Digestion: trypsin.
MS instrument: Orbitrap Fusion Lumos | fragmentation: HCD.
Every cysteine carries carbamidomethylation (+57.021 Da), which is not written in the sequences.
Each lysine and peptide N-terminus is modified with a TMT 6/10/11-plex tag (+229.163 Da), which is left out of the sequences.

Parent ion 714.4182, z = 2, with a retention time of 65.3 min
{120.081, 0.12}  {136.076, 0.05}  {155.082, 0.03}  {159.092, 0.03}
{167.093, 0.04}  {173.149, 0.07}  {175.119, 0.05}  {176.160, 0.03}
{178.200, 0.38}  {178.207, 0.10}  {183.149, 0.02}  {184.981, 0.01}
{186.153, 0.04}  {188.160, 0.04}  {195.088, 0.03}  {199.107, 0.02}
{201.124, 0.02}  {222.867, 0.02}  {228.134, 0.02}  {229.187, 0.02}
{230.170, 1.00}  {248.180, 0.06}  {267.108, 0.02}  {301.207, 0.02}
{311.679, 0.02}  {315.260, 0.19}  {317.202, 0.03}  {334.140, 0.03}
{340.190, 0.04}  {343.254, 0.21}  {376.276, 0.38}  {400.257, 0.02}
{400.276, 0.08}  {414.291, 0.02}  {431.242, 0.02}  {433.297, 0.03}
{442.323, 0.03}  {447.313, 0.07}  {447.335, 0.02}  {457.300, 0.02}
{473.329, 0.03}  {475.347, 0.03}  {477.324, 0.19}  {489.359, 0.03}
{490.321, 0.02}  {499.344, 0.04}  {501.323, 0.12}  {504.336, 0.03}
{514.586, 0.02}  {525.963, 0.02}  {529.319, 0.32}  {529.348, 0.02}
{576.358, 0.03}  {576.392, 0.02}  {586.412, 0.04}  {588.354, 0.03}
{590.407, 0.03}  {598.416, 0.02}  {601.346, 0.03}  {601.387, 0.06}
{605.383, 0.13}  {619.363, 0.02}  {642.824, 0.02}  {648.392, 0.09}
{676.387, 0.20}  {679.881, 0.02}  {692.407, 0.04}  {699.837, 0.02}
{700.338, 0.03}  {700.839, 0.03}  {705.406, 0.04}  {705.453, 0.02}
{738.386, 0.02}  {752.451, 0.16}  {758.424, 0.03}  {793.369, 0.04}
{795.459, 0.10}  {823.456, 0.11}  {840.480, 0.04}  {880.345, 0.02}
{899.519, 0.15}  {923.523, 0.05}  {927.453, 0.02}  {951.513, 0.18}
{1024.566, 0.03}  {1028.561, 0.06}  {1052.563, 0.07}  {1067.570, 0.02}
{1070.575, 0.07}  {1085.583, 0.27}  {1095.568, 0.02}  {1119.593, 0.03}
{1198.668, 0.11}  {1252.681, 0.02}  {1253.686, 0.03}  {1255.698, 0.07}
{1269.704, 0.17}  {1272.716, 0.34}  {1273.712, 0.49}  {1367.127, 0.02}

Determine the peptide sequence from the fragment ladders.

The precursor m/z of 714.4182 at charge 2+ translates to a neutral mass of 1426.822 Da.

y-ion series, C-terminus onward, starting at 19.018 (water plus a proton):
y1 376.276: +357.258 = K(+229.16)
y2 477.324: +101.048 = T
y3 605.383: +128.059 = Q
y4 752.451: +147.068 = F
y5 899.519: +147.068 = F
y6 1028.561: +129.042 = E
y7 1085.583: +57.022 = G
Delta (MH+ - last y): 342.25 = L/I with the terminal +229.16

Beginning at a proton (1.007), read the b ions from the N-terminus:
b1 343.254: +342.247 = L/I with the terminal +229.16
b2 400.276: +57.022 = G
b3 529.319: +129.043 = E
b4 676.387: +147.068 = F
b5 823.456: +147.069 = F
b6 951.513: +128.057 = Q
b7 1052.563: +101.050 = T
Whole peptide (MH+, less water) minus the last b ion: 357.26 = K(+229.16)

With a calculated mass of 1426.823 Da, LGEFFQTK is the matched peptide. The ladders do not distinguish L from I.

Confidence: high
Labelled peaks: 120.081 = F immonium; 230.170 = tag ion; 315.260 = a1; 334.140 = internal-GEF; 343.254 = b1; 376.276 = y1; 400.276 = b2; 477.324 = y2; 501.323 = a3; 529.319 = b3; 588.354 = y3-NH3; 605.383 = y3; 648.392 = a4; 676.387 = b4; 752.451 = y4; 795.459 = a5; 823.456 = b5; 899.519 = y5; 923.523 = a6; 951.513 = b6; 1024.566 = a7; 1028.561 = y6; 1052.563 = b7; 1067.570 = y7-H2O; 1085.583 = y7